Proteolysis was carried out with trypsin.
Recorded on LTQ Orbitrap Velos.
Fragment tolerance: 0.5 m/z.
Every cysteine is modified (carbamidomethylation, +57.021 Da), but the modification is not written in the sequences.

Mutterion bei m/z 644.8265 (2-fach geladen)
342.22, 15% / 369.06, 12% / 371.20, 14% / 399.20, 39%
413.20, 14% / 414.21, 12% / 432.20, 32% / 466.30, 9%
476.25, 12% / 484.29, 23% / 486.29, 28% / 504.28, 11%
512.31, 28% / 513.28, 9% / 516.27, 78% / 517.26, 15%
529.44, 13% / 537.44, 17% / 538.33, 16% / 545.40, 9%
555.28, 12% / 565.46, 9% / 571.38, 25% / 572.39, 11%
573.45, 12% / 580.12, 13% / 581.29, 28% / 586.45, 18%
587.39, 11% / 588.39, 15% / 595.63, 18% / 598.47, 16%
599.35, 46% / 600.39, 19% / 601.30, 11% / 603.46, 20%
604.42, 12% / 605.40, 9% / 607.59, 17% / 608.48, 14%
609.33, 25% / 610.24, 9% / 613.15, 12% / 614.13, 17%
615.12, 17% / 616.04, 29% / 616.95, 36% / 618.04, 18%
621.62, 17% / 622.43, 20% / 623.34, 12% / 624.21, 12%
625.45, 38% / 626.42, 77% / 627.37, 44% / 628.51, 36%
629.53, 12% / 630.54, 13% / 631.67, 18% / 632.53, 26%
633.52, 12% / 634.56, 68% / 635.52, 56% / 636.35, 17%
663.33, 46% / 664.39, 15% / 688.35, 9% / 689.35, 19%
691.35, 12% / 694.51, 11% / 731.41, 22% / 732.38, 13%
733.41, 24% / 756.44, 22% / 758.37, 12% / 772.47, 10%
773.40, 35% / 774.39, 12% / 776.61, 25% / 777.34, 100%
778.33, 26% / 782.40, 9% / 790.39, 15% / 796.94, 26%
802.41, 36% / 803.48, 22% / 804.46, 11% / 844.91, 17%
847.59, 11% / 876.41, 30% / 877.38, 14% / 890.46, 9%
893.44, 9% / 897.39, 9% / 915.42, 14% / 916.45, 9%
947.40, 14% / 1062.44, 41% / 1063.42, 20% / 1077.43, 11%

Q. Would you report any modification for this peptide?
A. Negative.

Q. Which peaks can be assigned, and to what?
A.
y_4	516.27
y_5	663.33
y_6	777.34
y_7	876.41
y_8	947.40
y_9	1062.44
b_3	342.22
b_4	413.20
b_5	512.31
b_6	626.42
b_7	773.40
b_6-NH3	609.33
b_7-NH3	756.44
b_5 isotope	513.28
y_4 isotope	517.26
b_6-NH3 isotope	610.24
y_5 isotope	664.39
b_7 isotope	774.39
y_6 isotope	778.33
y_7 isotope	877.38
y_9 isotope	1063.42

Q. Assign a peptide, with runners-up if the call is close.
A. ILDAVNFPEDR
Conf.: firm
Lower-ranked matches: n/a

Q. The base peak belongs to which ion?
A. The m/z 777.34 peak is y_6, meaning the last 6 residues (NFPEDR), charge 1+.

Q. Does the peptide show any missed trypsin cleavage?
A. Missed sites: 0.